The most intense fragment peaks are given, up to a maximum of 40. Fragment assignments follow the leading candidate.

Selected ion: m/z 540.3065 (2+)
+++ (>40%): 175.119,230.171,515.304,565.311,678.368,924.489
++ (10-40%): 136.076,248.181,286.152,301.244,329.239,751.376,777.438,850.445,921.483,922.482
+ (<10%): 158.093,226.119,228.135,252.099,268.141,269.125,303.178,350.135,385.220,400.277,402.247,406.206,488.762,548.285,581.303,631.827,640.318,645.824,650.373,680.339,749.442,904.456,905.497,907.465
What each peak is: y1 +R 175.12; y2 +Q 303.18; y3 +V 402.25; y4 +Y 565.31; y5 +D 680.34; y6 +A 751.38; b1 +(+229.16)-V 329.24; b2 +A 400.28; b3 +D 515.30; b4 +Y 678.37; b5 +V 777.44; b6 +Q 905.50; y1-NH3 158.09; y2-NH3 286.15; y3-NH3 385.22; y4-NH3 548.29; a1 301.24; a4 650.37; a5 749.44; internal-VQ 228.14; internal-ADY 350.14; Y immonium 136.08; intact tag 230.17
Peptide: (+229.16)-VADYVQR
Posterior probability: 99%
Modifications: a TMT 6/10/11-plex tag on the N-terminus | Mass error: +1.0 ppm | Explained intensity: 74% | Cleavages seen: 6 of 6 | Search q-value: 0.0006 | Protein match: Ubiquitin-conjugating enzyme E2 H (UbcE2H, Q7JW03) | Species: Drosophila melanogaster | Precursor neutral mass: 1078.598 Da | Order not fixed by the main ion series: none

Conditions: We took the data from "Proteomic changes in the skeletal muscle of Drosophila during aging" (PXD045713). The material is from Drosophila melanogaster. Sample conditions: run type: fraction series; strain: w1118; material: thorax (skeletal muscle), male; mixed conditions: age 1 week and 8 weeks; fraction: 15. Digestion protease: trypsin. Mass spectrometer Orbitrap Fusion, fragmentation HCD.